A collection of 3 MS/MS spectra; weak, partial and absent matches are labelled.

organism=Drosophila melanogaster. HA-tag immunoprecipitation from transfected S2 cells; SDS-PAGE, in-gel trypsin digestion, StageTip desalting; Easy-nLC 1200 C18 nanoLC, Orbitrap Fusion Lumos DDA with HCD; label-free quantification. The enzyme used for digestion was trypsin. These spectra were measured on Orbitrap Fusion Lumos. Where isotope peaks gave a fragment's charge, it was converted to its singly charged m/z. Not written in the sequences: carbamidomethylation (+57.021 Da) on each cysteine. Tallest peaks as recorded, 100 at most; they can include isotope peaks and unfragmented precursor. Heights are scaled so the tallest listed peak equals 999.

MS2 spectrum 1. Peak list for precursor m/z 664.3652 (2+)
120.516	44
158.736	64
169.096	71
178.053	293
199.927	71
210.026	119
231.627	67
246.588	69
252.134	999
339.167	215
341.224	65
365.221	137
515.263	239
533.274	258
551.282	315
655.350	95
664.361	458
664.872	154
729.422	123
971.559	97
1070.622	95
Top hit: QEVLEAQAQLAK
Confidence in the match: moderate
Observed mass: 1326.716 Da
Fragment annotation:
  339.167 b3-H2O
  365.221 y7++
  655.350 precursor-H2O++
  664.361 precursor++
  729.422 y7
  971.559 y9
  1070.622 y10

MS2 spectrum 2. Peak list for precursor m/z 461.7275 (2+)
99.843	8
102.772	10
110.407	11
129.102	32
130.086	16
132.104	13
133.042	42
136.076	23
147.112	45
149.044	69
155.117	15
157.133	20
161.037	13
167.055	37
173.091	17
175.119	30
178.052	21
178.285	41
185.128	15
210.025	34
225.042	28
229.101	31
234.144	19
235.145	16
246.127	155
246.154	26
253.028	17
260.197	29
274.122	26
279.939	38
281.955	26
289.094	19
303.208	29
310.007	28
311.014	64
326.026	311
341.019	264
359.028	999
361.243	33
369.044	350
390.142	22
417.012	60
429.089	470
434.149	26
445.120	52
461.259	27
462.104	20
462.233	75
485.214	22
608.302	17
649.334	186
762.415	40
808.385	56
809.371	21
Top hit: CLCQTLK
Confidence in the match: strong
From protein: SD01637p (Paip1, Q7K581)
Observed mass: 921.440 Da
Fragment annotation:
  129.102 y1-H2O
  130.086 y1-NH3
  133.042 a1
  147.112 y1
  246.127 a2
  260.197 y2
  274.122 b2
  361.243 y3
  434.149 b3
  649.334 y5
  762.415 y6

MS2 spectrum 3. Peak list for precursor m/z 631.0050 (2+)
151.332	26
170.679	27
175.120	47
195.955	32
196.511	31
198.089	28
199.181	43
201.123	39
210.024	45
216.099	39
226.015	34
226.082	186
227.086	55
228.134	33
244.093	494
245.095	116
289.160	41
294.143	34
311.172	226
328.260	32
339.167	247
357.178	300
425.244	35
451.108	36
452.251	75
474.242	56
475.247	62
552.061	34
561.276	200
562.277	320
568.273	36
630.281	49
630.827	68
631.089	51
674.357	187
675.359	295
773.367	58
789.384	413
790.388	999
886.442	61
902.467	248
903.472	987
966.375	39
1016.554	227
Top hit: unknown
Observed mass: 1259.995 Da